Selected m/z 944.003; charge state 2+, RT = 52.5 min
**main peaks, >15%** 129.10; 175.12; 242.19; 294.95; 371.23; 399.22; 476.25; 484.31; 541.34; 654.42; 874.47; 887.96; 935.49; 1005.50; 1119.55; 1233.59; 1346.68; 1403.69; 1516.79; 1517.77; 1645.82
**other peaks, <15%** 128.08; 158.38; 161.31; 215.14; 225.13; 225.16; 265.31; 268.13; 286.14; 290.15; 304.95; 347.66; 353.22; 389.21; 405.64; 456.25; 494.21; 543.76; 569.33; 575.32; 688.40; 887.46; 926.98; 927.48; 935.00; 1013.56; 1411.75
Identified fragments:
175.12 y(1)
290.15 y(2)
389.21 y(3)
476.25 y(4)
575.32 y(5)
688.40 y(6)
874.47 y(8)
1005.50 y(9)
1119.55 y(10)
1233.59 y(11)
1346.68 y(12)
1403.69 y(13)
1516.79 y(14)
1645.82 y(15)
887.46 y(16)²⁺
242.19 b(2)
371.23 b(3)
484.31 b(4)
541.34 b(5)
654.42 b(6)
1411.75 b(13)
225.16 b(2)-NH3
353.22 b(3)-H2O
935.00 parent-H2O²⁺
935.49 parent-NH3²⁺
399.22 int. GELV
887.96 y(16)²⁺+i
Top candidate: LKELGINNMGELVSVDR
Match confidence: confident
PTMs: none
Calculated monoisotopic mass: 1885.9931 Da
Share of listed intensity explained: 80%
Cleavages seen: 15 of 16
From protein: Leucine-rich repeat neuronal protein 1 (LRRN1, Q6UXK5)
Neutral mass: 1885.991 Da
Stretches of unproven order: G10-E11

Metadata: Taxonomy: Homo sapiens. Proteolysis: trypsin. Acquired with HCD fragmentation.